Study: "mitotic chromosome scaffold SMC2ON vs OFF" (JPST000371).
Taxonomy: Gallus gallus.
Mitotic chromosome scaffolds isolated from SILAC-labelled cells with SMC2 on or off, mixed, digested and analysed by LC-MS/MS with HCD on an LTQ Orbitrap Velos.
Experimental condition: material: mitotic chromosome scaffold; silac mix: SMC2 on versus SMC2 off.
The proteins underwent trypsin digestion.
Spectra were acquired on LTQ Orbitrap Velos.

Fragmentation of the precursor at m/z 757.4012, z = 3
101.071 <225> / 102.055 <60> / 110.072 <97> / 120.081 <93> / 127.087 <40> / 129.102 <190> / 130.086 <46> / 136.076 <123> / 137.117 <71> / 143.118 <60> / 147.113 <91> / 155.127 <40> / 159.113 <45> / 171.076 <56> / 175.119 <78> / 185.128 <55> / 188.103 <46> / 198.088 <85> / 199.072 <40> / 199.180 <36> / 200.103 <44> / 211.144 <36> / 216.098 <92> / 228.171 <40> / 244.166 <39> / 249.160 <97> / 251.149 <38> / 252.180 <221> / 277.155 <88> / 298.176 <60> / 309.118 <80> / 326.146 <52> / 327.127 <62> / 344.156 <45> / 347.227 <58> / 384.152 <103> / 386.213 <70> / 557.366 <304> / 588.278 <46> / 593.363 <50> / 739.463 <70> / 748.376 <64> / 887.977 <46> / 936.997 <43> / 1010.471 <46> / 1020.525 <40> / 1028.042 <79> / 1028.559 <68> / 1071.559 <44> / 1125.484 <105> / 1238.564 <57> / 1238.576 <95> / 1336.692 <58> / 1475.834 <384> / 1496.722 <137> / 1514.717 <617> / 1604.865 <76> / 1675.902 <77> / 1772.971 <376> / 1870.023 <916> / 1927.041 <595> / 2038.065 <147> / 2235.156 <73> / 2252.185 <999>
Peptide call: QSQGPPAEPR[+10.0083]PEPGPLLEQPK[+8.0142]
Estimated confidence: 98%
Close rivals: n/a
Modified residues: a heavy SILAC label on R10 and a heavy SILAC label on K21
Monoisotopic mass: 2269.1822 Da
Precursor mass error: -0.2 ppm
Intensity explained: 46%
Bond coverage: 10 of 20
Source protein: Myb/SANT-like DNA-binding domain-containing protein (LOC426355, R4GFG9)
Organism: Gallus gallus
What each peak is: 101.07 = a1 | 102.06 = immonium E | 137.12 = y1-18 | 155.13 = y1 | 188.10 = a2 | 198.09 = b2-18 | 199.07 = b2-17 | 211.14 = int(PL) | 216.10 = b2 | 252.18 = y2 | 326.15 = b3-18 | 327.13 = b3-17 | 344.16 = b3 | 384.15 = b4-17 | 1028.04 = y19(2+) | 1071.56 = y20(2+) | 1475.83 = y13 | 1604.87 = y14 | 1675.90 = y15 | 1772.97 = y16 | 1870.02 = y17 | 1927.04 = y18 | 2038.07 = y19-17